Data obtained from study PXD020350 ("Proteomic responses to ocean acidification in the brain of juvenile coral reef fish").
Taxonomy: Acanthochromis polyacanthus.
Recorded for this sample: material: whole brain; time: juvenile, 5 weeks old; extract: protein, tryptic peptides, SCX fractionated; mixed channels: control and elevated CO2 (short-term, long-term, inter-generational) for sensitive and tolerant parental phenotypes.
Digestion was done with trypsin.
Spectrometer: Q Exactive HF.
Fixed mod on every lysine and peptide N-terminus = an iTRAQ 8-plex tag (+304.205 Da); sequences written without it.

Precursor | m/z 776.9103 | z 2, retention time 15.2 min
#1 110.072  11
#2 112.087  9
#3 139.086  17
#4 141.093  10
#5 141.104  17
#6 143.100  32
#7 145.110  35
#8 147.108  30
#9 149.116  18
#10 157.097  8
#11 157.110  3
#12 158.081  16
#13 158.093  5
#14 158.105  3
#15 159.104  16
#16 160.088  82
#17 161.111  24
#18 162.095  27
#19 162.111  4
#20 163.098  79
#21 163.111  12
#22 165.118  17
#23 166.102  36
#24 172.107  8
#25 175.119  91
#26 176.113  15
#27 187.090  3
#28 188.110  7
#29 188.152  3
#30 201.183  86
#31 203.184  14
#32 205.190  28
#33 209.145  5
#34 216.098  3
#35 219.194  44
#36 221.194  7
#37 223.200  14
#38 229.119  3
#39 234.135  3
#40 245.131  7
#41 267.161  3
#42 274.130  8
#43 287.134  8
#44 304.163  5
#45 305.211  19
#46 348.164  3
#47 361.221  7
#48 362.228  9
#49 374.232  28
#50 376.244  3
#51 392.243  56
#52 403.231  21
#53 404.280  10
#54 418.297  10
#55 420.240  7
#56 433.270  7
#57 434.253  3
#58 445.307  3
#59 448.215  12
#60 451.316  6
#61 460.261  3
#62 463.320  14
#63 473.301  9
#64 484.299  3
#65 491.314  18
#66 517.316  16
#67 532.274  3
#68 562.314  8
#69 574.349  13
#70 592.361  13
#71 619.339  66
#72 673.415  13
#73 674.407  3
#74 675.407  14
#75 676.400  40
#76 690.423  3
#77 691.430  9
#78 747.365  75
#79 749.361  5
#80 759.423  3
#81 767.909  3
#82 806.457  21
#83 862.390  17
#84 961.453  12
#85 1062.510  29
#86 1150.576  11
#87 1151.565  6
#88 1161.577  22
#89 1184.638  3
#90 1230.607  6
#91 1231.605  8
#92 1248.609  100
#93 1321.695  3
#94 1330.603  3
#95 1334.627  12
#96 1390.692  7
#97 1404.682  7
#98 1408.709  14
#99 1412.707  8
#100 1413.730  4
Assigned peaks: 175.119 = y1 | 304.163 = y2 | 403.231 = y3 | 532.274 = y4 | 747.365 = y6 | 862.390 = y7 | 961.453 = y8 | 1062.510 = y9 | 1161.577 = y10 | 392.243 = b1 | 491.314 = b2 | 592.361 = b3 | 691.430 = b4 | 806.457 = b5 | 157.110 = y1-H2O | 158.093 = y1-NH3 | 287.134 = y2-NH3 | 473.301 = b2-H2O | 574.349 = b3-H2O | 673.415 = b4-H2O | 463.320 = a2 | 767.909 = prec-H2O^2+ | 112.087 = imm(R-NH3) | 305.211 = whole tag
Top candidate: SVTVDSQEVER
Match probability: 99%
Chemical formula: C57[13C]7H109N18[15N]O25
Monoisotopic mass: 1551.8047 Da
Error: +0.9 ppm
Bond coverage: 9 of 10
Species: Acanthochromis polyacanthus